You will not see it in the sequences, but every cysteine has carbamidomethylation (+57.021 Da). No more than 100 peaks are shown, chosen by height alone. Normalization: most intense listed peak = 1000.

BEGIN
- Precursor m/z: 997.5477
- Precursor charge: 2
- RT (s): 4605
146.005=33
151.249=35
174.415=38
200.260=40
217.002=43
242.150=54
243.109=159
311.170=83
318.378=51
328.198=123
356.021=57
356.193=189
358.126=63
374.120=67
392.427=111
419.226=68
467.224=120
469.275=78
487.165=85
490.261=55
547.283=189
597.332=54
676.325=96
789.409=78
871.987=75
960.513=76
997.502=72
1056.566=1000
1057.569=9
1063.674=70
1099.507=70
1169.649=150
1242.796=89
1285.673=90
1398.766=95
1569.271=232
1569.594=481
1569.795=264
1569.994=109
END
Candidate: GANIQLLDLPGIIEGASQGK
Estimated probability: 99%
Error: -1.8 ppm; Bonds covered: 10 of 19; Source protein: Putative developmentally regulated GTP-binding protein 2 (Drg 2) (G4VRN5); Organism: Schistosoma mansoni; Order not shown by the fragments: G1-N3, Q5-L6, L7-D8, P10-I12, S17-K20
Fragment annotation: 242.150 = int. IQ, 243.109 = b3, 328.198 = a4, 356.193 = b4, 419.226 = y4, 467.224 = b5-NH3, 469.275 = int. NIQL, 490.261 = y5, 547.283 = y6, 597.332 = b6, 676.325 = y7, 789.409 = y8, 1056.566 = y11, 1057.569 = y11 13C, 1169.649 = y12

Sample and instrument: The sample was obtained from Schistosoma mansoni. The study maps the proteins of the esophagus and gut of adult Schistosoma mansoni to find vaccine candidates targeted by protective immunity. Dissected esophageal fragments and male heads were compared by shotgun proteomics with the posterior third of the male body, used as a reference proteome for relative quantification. Recorded for this sample: material: esophageal fragment; time: adult, 45 days after mouse infection. Digest: trypsin.